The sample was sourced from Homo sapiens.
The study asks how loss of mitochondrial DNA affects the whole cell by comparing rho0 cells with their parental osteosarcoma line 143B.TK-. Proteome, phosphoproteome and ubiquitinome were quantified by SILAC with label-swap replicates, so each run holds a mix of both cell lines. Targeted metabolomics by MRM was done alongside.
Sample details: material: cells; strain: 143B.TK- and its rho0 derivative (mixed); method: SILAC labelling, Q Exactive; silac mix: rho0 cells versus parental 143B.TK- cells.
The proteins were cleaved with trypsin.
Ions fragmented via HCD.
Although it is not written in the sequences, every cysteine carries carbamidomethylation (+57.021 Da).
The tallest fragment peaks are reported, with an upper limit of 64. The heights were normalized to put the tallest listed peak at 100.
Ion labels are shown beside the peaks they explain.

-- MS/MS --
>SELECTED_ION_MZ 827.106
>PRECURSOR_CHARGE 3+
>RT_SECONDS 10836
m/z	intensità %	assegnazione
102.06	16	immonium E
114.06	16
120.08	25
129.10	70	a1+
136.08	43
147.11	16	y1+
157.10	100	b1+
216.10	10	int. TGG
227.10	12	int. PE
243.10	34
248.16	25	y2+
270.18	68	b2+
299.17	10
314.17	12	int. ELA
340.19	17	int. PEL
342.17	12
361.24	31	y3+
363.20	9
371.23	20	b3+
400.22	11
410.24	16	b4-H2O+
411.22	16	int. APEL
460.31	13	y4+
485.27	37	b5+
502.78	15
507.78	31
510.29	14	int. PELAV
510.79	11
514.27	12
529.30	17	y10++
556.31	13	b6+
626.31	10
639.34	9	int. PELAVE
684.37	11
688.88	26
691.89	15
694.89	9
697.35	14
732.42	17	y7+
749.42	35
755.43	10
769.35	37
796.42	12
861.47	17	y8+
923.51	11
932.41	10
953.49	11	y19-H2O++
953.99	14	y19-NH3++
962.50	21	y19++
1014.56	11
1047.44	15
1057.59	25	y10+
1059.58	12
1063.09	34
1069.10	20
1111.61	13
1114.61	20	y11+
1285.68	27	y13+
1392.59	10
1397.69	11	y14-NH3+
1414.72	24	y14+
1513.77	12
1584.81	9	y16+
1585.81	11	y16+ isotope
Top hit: [Carbamyl]-IITGGAPELAVEGNGPVESNAVLTK (high, 99%)
Modified residues: carbamylation on the N-terminus | Chemical formula: C107H179N29O38 | Cleavages seen: 16 of 24 | Protein match: Cleavage stimulation factor subunit 3 (CSTF3, Q12996) | Organism: Homo sapiens | Neutral mass: 2478.296 Da | Order not shown by the fragments: P7-L9, A10-V11, G13-N14, P16-V17, S19-A21